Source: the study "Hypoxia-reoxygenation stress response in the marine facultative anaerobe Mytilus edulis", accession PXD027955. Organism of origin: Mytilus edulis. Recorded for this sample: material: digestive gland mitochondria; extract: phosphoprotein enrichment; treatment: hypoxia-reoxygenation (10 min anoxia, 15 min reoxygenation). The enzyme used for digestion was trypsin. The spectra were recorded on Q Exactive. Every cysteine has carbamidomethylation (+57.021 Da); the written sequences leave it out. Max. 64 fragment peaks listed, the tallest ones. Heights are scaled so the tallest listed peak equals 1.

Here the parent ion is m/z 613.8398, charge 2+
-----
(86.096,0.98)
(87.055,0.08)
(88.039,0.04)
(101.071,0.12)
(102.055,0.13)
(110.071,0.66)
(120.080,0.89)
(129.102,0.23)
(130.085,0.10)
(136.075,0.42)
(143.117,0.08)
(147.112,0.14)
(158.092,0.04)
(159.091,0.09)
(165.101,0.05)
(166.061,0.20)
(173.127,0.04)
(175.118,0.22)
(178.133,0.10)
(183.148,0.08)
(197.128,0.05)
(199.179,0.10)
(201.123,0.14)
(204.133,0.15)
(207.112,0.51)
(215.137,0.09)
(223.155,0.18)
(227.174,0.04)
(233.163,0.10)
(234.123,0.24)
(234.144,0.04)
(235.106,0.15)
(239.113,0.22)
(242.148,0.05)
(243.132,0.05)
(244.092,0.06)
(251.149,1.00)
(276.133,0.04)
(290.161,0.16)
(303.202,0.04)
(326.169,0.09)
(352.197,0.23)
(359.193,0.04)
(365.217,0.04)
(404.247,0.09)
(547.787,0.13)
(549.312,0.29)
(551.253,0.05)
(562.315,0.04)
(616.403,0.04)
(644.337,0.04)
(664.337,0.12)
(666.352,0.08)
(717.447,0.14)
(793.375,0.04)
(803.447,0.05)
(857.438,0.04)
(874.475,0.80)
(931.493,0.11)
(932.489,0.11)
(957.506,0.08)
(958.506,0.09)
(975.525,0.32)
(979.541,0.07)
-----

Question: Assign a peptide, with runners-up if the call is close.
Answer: SFFQTLVTVGK - 90%

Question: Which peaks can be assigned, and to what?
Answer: 86.096 (imm. L/I), 101.071 (imm. Q), 120.080 (imm. F), 129.102 (y1-H2O), 130.085 (y1-NH3), 147.112 (y1), 204.133 (y2), 207.112 (a2), 235.106 (b2), 303.202 (y3), 404.247 (y4), 616.403 (y6), 717.447 (y7)
Probably co-isolated: LHTPLDFLNR (2+), giving 175.118 (y1), 251.149 (b2), 352.197 (b3), 549.312 (y4), 664.337 (y5), 874.475 (y7), 975.525 (y8)